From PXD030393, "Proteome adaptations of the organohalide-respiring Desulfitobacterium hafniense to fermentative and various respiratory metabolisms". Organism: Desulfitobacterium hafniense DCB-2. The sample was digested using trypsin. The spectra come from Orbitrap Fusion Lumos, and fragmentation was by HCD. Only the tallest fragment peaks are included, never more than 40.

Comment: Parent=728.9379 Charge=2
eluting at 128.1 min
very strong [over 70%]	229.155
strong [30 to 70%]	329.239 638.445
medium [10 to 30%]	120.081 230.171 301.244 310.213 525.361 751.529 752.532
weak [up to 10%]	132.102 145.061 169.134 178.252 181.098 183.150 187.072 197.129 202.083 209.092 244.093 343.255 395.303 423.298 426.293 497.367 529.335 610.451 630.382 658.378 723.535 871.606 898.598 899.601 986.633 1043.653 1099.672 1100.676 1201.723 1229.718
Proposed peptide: (tmt)-VPVLLFSGGEPL (confident, 99%)
Theoretical neutral mass: 1455.8540 Da; Species: Desulfitobacterium hafniense; Precursor neutral mass: 1455.861 Da; Termini: one end was not made by the enzyme; Order not shown by the fragments: S7-G9
Explained peaks: immonium F at 120.081, y1 at 132.102, int SG at 145.061, int PV-CO at 169.134, int GE at 187.072, int PV at 197.129, int SGG at 202.083, y2 at 229.155, intact tag at 230.171, int GGE at 244.093, a1 at 301.244, int PVL at 310.213, b1 at 329.239, int PVLL at 423.298, b2 at 426.293, a3 at 497.367, b3 at 525.361, a4 at 610.451, b4 at 638.445, a5 at 723.535, b5 at 751.529, b6 at 898.598, b9 at 1099.672